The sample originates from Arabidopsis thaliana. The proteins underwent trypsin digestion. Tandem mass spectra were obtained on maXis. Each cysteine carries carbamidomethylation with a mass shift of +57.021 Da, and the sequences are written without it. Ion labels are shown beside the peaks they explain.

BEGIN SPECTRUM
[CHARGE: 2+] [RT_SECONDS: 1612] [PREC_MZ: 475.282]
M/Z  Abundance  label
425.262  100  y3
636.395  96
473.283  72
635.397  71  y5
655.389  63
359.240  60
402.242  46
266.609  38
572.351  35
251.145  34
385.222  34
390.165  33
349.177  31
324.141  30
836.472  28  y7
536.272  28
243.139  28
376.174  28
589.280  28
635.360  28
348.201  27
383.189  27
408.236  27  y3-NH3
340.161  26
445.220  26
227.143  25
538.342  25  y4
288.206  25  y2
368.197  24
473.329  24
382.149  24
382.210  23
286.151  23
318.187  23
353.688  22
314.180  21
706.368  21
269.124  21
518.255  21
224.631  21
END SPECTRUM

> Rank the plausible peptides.
LSNPLHLR (99%)

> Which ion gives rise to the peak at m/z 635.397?
At m/z 635.397: y5, corresponding to the last 5 residues (PLHLR), charge 1+.

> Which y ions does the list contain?
y2, y3, y4, y5 and y7.